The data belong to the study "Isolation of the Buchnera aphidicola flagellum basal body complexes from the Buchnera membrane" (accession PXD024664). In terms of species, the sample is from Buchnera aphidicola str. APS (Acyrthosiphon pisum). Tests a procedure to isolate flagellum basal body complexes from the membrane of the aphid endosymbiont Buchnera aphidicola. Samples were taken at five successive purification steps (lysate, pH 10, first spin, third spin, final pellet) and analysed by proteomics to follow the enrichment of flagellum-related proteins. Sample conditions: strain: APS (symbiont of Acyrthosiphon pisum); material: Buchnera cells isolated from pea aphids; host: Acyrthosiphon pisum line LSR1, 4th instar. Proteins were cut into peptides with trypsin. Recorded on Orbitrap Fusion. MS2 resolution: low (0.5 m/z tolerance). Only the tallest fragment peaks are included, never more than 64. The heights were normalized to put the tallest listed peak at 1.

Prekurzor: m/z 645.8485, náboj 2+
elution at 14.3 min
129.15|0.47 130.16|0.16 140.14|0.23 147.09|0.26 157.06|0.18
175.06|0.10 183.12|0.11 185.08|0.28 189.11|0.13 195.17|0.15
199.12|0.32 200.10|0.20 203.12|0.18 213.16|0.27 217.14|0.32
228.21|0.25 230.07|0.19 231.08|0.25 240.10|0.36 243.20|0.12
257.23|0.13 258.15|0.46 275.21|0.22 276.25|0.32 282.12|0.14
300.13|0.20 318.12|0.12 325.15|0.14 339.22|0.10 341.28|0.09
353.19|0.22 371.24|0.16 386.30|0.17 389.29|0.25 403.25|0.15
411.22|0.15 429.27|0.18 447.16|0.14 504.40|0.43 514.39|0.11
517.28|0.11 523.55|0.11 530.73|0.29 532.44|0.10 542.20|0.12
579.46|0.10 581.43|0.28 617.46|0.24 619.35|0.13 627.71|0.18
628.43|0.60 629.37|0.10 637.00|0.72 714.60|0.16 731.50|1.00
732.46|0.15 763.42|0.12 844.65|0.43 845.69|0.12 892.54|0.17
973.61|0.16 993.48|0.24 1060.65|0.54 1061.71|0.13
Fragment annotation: y1 = 147.09; y2 = 275.21; y3 = 403.25; y4 = 504.40; y5 = 617.46; y6 = 731.50; y7 = 844.65; y8 = 973.61; y9 = 1060.65; y10++ = 581.43; b2 = 231.08; b3 = 318.12; b4 = 447.16; y1-H2O = 129.15; y2-H2O = 257.23; y3-NH3 = 386.30; b2-H2O = 213.16; b3-H2O = 300.13; b4-H2O = 429.27; b5-H2O = 542.20; a2 = 203.12; precursor-H2O++ = 637.00; y6 13C = 732.46; y7 13C = 845.69; y9 13C = 1061.71
What it could be:
* ETSEINLTQKK | almost certain, 99%
Formula: C54H95N15O21; Calculated monoisotopic mass: 1289.6827 Da; Precursor error: -0.2 ppm; Bonds covered: 10 of 10; From protein: Flagellar assembly protein FliH (fliH, P57177); Stretches of unproven order: none